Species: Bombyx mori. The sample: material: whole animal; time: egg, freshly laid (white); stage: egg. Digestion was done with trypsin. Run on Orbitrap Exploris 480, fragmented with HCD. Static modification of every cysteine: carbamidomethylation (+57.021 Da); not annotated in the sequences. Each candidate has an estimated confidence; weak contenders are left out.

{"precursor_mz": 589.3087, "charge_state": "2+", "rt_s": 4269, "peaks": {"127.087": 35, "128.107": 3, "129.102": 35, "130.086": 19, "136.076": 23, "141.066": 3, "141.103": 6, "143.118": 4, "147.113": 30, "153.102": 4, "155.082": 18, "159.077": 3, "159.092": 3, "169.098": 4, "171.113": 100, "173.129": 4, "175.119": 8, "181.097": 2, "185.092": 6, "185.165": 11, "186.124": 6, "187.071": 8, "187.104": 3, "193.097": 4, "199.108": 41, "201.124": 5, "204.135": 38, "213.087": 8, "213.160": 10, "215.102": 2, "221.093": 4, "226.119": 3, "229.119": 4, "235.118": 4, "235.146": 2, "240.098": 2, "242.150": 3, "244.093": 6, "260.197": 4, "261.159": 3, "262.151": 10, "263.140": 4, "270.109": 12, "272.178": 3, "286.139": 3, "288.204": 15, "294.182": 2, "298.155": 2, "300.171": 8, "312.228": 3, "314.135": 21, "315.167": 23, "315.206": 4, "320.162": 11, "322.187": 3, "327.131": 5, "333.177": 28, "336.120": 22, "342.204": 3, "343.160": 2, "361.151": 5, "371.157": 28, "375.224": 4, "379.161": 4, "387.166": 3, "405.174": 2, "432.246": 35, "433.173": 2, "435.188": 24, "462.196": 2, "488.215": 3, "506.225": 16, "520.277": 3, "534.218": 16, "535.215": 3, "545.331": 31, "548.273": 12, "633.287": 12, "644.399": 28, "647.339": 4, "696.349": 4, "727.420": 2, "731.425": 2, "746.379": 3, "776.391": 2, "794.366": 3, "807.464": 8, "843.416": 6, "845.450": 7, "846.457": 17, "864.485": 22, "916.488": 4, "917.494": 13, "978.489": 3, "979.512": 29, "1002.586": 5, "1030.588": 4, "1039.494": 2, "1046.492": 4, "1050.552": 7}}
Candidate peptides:
* (+26.02)-TADGYVIVEGK: very likely, 90%
Modified residues: an acetaldehyde adduct on the N-terminus
Theoretical neutral mass: 1176.6027 Da
Intensity explained: 70%
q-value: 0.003
From protein: Heat shock protein hsp20.1 (Hsp20.1, Q5R1P6)
Position in protein: 85-95
Order taken from the database: none
Labelled peaks: 147.113 = y1, 204.135 = y2, 333.177 = y3, 432.246 = y4, 545.331 = y5, 644.399 = y6, 807.464 = y7, 864.485 = y8, 979.512 = y9, 1050.552 = y10, 199.108 = b2, 314.135 = b3, 371.157 = b4, 534.218 = b5, 633.287 = b6, 746.379 = b7, 845.450 = b8, 129.102 = y1-H2O, 130.086 = y1-NH3, 186.124 = y2-H2O, 315.167 = y3-H2O, 181.097 = b2-H2O, 171.113 = a2, 286.139 = a3, 343.160 = a4, 506.225 = a5, 159.077 = AD-CO internal, 185.165 = VI-CO internal, 187.071 = AD internal, 193.097 = GY-CO internal, 201.124 = VE-CO internal, 213.160 = VI internal, 221.093 = GY internal, 229.119 = VE internal, 235.146 = YV-CO internal, 244.093 = ADG internal, 263.140 = YV internal, 312.228 = VIV internal, 320.162 = GYV internal, 336.120 = DGY internal, 342.204 = IVE internal, 435.188 = DGYV internal, 136.076 = imm Y